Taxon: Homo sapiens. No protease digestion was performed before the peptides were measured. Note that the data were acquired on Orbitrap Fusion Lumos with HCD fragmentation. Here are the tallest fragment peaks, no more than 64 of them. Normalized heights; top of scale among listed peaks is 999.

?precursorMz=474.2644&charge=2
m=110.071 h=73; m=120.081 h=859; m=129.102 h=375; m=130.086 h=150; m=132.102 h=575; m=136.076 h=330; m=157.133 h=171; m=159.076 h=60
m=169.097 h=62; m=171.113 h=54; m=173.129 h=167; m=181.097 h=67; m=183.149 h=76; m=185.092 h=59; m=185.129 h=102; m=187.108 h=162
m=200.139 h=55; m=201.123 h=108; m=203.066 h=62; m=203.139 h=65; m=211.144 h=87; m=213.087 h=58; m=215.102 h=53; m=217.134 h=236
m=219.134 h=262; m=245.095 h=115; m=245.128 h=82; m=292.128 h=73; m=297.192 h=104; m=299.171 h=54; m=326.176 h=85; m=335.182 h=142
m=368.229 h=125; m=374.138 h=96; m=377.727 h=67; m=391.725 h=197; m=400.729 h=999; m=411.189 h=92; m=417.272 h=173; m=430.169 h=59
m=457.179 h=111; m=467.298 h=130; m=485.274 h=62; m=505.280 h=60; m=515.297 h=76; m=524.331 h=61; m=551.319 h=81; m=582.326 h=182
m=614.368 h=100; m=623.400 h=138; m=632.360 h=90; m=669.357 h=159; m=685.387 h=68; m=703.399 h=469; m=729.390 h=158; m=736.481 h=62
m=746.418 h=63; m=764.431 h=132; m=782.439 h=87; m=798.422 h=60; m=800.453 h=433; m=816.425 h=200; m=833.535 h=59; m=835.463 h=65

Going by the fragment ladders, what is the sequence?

The 2+ precursor ion, m/z 474.2644, has neutral mass 946.514 Da.

Series: y; read from: C-terminus; start: water plus a proton (19.018):
y1 132.102: +113.084 = L/I
y2 219.134: +87.032 = S
y? 632.360: +413.226 = a gap that this step does not resolve
y? 703.399: +71.039 = A
y? 800.453: +97.054 = P
Final y -> MH+: 147.07 = F

In the b series, reading runs from the N-terminus and begins at a proton (1.007):
b2 245.128: +244.121 = a gap (could be F + P, or L/I + M, in either order)
b? 515.297: +270.169 = a gap that this step does not resolve
b? 614.368: +99.071 = V
b? 729.390: +115.022 = D
b? 816.425: +87.035 = S
Taking water and the last b ion from MH+ leaves 113.09 = L/I

Given the precursor mass, the b ion at 515.297 and the y ion at 632.360 break bonds that are 199.13 apart: a gap (could be A + K, in either order)

Result: FPA{199.13}VDSL, incomplete where a mass is shown. Each L may be isoleucine.

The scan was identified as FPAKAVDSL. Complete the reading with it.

199.13: KA, 199.132 by calculation
The whole peptide comes to 946.512 Da, against 946.514 measured.

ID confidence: 99%
Marked peaks: y1 = 132.102, y2 = 219.134, y6 = 632.360, y7 = 703.399, y8 = 800.453, y8++ = 400.729, b2 = 245.128, b5 = 515.297, b6 = 614.368, b7 = 729.390, b8 = 816.425, y2-H2O = 201.123, y7-H2O = 685.387, y8-H2O = 782.439, y8-H2O++ = 391.725, b6-NH3++ = 299.171, a2 = 217.134, internal PA = 169.097, internal AV = 171.113, internal VD-CO = 187.108, internal AK = 200.139, internal DS = 203.066, internal VD = 215.102, internal PAK = 297.192, internal PAKA = 368.229, internal PAKAV = 467.298, internal PAKAVD = 582.326, imm(F) = 120.081